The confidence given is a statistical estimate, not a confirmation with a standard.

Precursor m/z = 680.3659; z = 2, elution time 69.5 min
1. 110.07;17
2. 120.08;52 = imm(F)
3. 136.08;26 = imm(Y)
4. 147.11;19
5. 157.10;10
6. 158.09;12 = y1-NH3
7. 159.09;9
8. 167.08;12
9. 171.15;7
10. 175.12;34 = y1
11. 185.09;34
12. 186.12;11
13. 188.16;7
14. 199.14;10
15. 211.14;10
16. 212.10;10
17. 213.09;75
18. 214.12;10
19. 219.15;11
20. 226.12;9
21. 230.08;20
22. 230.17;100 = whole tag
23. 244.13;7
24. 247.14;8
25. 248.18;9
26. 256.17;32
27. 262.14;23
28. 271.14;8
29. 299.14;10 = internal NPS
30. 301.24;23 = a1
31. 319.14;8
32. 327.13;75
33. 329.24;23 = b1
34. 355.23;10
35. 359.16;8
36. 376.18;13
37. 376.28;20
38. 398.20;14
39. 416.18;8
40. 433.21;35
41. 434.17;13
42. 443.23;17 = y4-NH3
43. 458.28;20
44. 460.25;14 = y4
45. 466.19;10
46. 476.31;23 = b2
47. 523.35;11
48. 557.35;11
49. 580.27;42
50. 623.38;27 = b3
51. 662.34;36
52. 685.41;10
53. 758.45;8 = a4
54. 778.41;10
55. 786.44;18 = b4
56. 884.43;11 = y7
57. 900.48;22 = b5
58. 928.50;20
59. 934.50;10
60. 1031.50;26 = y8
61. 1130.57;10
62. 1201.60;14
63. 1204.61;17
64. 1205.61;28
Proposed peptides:
- [TMT6plex]-VFFYNPSTR | confident, 99%
Calculated monoisotopic mass: 1358.7186 Da | Observed mass: 1358.717 Da

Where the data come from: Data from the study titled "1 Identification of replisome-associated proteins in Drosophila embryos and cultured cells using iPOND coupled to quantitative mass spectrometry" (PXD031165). The material is from Drosophila melanogaster. Sample conditions: extract: iPOND streptavidin pull-down of EdU-labelled nascent chromatin; multiplexed conditions: EdU pulse and thymidine chase replicates. Proteins were subjected to digestion with trypsin. Dissociation method: HCD.